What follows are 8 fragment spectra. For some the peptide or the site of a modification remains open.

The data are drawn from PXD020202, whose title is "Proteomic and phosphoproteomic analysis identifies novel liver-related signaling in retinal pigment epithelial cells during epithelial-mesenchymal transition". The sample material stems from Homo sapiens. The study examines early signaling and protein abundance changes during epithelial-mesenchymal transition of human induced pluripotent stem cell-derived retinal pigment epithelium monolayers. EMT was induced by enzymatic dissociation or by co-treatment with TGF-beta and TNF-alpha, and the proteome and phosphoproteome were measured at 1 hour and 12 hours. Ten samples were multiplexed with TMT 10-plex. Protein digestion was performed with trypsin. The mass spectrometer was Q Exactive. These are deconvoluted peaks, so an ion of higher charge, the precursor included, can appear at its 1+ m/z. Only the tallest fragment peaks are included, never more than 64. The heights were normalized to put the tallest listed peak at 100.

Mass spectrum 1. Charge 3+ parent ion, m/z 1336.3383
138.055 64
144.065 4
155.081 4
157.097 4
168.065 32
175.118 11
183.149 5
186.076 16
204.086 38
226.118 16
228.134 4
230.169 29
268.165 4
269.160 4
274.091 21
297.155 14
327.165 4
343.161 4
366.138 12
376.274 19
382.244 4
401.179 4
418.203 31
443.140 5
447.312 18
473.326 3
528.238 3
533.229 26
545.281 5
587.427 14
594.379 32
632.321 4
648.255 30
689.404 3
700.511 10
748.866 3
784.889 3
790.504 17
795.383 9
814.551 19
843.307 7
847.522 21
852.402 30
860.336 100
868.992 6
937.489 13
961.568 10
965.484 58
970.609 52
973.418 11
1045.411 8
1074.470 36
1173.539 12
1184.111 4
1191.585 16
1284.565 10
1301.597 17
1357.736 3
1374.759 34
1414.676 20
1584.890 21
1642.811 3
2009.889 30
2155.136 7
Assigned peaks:
  175.12 y1
  230.17 tag ion
  343.16 int(DLN)
  401.18 y3-17
  418.20 y3
  443.14 int(PDDD)
  533.23 y4
  587.43 b1
  648.26 y5
  700.51 b2
  814.55 b3
  843.31 y7-17
  860.34 y7
  970.61 b5-98
  973.42 y8
  1074.47 y9
  1173.54 y10
  1284.57 y11-17
  1301.60 y11
  1414.68 y12
  2155.14 b17-98
Suggested sequence: [TMT6plex]-K[TMT6plex]INSS[Phospho]PNVNTTASGVEDLNIIQVTIPDDDNER (55%); or [TMT6plex]-K[TMT6plex]INSSPNVNTTAS[Phospho]GVEDLNIIQVTIPDDDNER (10%); or [TMT6plex]-K[TMT6plex]INS[Phospho]SPNVNTTASGVEDLNIIQVTIPDDDNER (10%); or [TMT6plex]-K[TMT6plex]INSSPNVNTT[Phospho]ASGVEDLNIIQVTIPDDDNER (5%); or something else (20%)

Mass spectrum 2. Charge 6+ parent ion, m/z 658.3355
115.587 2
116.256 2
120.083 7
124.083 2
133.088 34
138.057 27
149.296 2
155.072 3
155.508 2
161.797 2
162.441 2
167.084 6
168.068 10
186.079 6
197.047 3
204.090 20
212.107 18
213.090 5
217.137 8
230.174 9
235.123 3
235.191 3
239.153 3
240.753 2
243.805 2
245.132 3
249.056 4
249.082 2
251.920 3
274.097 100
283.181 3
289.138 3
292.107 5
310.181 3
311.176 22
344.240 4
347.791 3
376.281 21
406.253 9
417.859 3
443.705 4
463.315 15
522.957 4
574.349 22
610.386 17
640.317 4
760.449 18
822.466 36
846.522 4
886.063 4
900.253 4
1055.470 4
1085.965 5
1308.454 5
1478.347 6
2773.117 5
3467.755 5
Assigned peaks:
  120.08 imm F
  230.17 tag ion
  311.18 int(PNV)
  376.28 y1
  463.32 y2
  574.35 b4
  610.39 y3
  760.45 b6
  822.47 y5
Suggested sequence: [TMT6plex]-SLGSVSPSSSGFSS[Phospho]PHSGSTISIPFPNVLPDFSK[TMT6plex] (20%); or [TMT6plex]-SLGSVSPS[Phospho]SSGFSSPHSGSTISIPFPNVLPDFSK[TMT6plex] (5%); or [TMT6plex]-SLGSVSPSS[Phospho]SGFSSPHSGSTISIPFPNVLPDFSK[TMT6plex] (5%); or [TMT6plex]-SLGSVSPSSSGFSSPHSGSTIS[Phospho]IPFPNVLPDFSK[TMT6plex] (5%); or something else (65%)

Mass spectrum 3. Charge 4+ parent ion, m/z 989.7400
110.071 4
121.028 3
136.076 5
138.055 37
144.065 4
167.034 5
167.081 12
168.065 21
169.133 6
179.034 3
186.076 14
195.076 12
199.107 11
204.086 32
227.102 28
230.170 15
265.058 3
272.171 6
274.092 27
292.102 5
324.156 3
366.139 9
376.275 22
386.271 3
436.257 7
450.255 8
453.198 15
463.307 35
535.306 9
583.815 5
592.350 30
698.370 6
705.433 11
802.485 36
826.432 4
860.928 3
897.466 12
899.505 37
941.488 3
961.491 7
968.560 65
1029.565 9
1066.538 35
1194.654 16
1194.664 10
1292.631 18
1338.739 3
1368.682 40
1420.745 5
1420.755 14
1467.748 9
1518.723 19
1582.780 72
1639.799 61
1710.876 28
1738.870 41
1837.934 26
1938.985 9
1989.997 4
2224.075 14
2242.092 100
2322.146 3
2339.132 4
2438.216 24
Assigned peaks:
  110.07 imm H
  199.11 int(PE-28)
  227.10 int(PE)
  230.17 tag ion
  265.06 int(PS[Phospho])
  324.16 int(PEP)
  376.28 y1
  386.27 b1
  436.26 y6-98(2+)
  453.20 int(PEPE)
  463.31 y2
  583.82 b8(2+)
  592.35 y3
  705.43 y4
  802.49 y5
  860.93 b14-18(2+)
  961.49 b16-17(2+)
  968.56 y7-98
  1029.57 b7
  1066.54 y7
  1194.65 y9-98
  1292.63 y9
  1368.68 b10
  1420.76 y11-98
  1467.75 b11
  1518.72 y11
  1582.78 b12
  1639.80 b13
  1710.88 a14
  1738.87 b14
  1837.93 b15
  1938.99 b16
  2224.08 b19-18
  2242.09 b19
  2339.13 b20
  2438.22 b21
Suggested sequence: [TMT6plex]-RAPQAFEHSDVDGVVTSTDPVPEPEPS[Phospho]PLESK[TMT6plex] (99%)

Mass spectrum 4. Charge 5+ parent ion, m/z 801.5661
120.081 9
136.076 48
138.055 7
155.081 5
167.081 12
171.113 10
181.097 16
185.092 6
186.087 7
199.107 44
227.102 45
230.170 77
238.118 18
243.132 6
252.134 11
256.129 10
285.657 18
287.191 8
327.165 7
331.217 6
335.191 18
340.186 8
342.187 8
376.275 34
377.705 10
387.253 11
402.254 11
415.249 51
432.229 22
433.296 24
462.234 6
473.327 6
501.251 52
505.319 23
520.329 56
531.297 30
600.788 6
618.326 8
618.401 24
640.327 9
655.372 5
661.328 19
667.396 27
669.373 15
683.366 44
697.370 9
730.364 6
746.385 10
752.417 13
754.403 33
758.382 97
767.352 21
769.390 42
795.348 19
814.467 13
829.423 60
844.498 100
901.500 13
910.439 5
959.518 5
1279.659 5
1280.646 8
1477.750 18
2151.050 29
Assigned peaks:
  136.08 imm Y
  186.09 int(GAG)
  230.17 tag ion
  238.12 int(PSA-18)
  256.13 int(PSA)
  287.19 b1
  327.17 int(PSAA)
  387.25 a2
  415.25 b2
  655.37 a5
  661.33 y5
  683.37 b5
  754.40 b6
  758.38 y6
Suggested sequence: [TMT6plex]-GQPGNAY[Phospho]DGAGQPSAAYLSMSQGAVANANSTPPPYER (35%); or [TMT6plex]-GQPGNAYDGAGQPSAAYLSMSQGAVANANST[Phospho]PPPYER (10%); or [TMT6plex]-GQPGNAYDGAGQPSAAY[Phospho]LSMSQGAVANANSTPPPYER (10%); or something else (45%)

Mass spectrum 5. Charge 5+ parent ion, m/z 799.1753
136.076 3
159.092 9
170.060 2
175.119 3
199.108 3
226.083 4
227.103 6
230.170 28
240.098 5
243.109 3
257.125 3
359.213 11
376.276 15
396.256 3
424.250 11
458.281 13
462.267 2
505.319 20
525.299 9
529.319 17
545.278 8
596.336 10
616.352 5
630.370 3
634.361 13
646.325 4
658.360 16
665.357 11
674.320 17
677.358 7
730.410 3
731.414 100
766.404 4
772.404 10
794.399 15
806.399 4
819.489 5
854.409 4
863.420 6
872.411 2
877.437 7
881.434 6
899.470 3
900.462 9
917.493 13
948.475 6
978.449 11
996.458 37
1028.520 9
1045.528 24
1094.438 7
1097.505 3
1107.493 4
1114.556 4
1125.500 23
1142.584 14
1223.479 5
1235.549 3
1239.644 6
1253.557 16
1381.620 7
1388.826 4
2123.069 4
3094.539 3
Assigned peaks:
  175.12 y1
  230.17 tag ion
  359.21 b1
  458.28 b2
  462.27 y4
  529.32 b3
  616.35 int(EEK[TMT6plex])
  630.37 a4
  658.36 b4
  677.36 y6
  772.40 b5
  806.40 y7
  877.44 y8
  899.47 int(PEEEK[TMT6plex]G)
  900.46 b6
  948.48 y9
  1028.52 b7
  1045.53 y10
  1239.64 y12
Suggested sequence: [TMT6plex]-EVAENQQNQSSDPEEEK[TMT6plex]GS[Phospho]QPPPAAESQSSLR (40%); or [TMT6plex]-EVAENQQNQSS[Phospho]DPEEEK[TMT6plex]GSQPPPAAESQSSLR (30%); or [TMT6plex]-EVAENQQNQS[Phospho]SDPEEEK[TMT6plex]GSQPPPAAESQSSLR (25%)

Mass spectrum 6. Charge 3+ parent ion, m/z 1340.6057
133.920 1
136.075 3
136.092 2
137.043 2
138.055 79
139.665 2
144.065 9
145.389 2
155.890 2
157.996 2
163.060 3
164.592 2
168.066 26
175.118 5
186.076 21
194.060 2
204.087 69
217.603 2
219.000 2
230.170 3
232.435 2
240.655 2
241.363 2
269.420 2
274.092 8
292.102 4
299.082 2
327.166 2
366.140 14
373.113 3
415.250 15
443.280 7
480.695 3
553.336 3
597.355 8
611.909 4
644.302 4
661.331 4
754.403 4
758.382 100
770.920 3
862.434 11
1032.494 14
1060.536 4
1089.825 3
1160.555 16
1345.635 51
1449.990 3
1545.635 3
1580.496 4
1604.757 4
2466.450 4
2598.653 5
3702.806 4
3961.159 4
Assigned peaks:
  136.08 imm Y
  175.12 y1
  230.17 tag ion
  327.17 int(PSAA)
  415.25 b2
  644.30 y5-17
  661.33 y5
  754.40 b6
  758.38 y6
  1032.49 b8
  1160.56 b10
  1345.64 b12
Suggested sequence: [TMT6plex]-GQPGNAYDGAGQPSAAYLSM[Oxidation]SQGAVANANST[Phospho]PPPYER (25%); or [TMT6plex]-GQPGNAYDGAGQPSAAYLSM[Oxidation]SQGAVANANS[Phospho]TPPPYER (10%); or [TMT6plex]-GQPGNAYDGAGQPSAAYLSM[Oxidation]S[Phospho]QGAVANANSTPPPYER (5%); or [TMT6plex]-GQPGNAYDGAGQPSAAYLS[Phospho]M[Oxidation]SQGAVANANSTPPPYER (5%); or something else (55%)

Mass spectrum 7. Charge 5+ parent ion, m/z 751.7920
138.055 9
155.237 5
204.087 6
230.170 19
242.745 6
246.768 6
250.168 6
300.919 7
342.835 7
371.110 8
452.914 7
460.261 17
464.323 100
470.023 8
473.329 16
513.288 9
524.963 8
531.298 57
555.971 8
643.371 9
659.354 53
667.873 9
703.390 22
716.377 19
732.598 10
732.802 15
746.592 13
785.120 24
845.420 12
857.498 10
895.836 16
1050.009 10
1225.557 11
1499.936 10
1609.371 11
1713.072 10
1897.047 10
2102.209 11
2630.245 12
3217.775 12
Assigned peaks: no assignments
Suggested sequence: not identified

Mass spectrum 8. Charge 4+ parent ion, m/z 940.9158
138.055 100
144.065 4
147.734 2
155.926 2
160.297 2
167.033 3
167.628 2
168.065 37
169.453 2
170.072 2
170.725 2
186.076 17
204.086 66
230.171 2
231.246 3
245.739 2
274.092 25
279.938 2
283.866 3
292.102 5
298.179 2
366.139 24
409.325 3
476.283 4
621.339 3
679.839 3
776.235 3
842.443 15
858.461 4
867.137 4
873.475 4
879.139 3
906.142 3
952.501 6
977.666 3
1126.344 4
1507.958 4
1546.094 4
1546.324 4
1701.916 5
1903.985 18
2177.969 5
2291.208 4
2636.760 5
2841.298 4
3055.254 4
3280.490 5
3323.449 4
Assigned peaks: no assignments
Suggested sequence: no peptide assigned